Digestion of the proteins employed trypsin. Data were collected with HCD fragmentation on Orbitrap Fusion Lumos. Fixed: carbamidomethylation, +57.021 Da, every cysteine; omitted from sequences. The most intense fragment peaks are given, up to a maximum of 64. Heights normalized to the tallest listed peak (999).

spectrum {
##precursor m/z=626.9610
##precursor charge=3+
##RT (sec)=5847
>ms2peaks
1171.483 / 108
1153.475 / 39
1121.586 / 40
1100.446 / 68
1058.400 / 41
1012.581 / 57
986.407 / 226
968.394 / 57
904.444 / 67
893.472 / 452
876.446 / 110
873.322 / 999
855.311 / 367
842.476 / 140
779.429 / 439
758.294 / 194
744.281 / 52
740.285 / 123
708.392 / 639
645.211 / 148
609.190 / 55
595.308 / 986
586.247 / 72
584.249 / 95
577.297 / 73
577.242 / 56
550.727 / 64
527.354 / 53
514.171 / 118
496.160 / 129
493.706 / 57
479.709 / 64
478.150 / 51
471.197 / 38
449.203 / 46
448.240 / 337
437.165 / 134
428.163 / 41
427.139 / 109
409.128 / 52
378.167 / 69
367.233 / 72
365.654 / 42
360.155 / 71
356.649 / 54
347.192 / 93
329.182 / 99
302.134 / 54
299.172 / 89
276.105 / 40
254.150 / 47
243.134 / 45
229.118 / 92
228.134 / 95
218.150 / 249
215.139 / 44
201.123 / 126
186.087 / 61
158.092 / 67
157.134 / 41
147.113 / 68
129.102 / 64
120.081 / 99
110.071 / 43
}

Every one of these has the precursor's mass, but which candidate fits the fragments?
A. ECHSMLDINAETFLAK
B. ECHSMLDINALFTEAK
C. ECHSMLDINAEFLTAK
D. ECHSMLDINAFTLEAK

B = ECHSMLDINALFTEAK. Counting the matched b and y ions gives 18 for A, 21 for B, 18 for C and 19 for D.

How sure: 0.99
Ion assignments:
* 873.322 = b7
* 595.308 = y5
* 708.392 = y6
* 893.472 = y8
* 779.429 = y7
* 855.311 = b7-H2O
* 448.240 = y4
* 218.150 = y2
* 986.407 = b8
* 758.294 = b6
* 645.211 = b5
* 437.165 = b7²⁺
* 496.160 = b4-H2O
* 201.123 = y2-NH3
* 740.285 = b6-H2O
* 514.171 = b4
* 876.446 = y8-NH3
* 427.139 = b3
* 1171.483 = b10
* 120.081 = Imm-F
* 329.182 = y3-H2O
* 228.134 = internal IN
* 347.192 = y3
* 229.118 = internal LD
* 299.172 = internal INA
* 577.297 = y5-H2O
* 586.247 = b10²⁺
* 360.155 = internal MLD
* 378.167 = internal FTE
* 1100.446 = b9
* 147.113 = y1
* 158.092 = internal NA-CO
* 550.727 = b9²⁺
* 129.102 = y1-H2O
* 186.087 = internal NA
* 968.394 = b8-H2O
* 493.706 = b8²⁺
* 577.242 = b10-H2O²⁺
* 302.134 = internal TEA
* 409.128 = b3-H2O
* 449.203 = internal FTEA
* 110.071 = Imm-H
* 428.163 = b7-H2O²⁺
* 1121.586 = y10
* 1153.475 = b10-H2O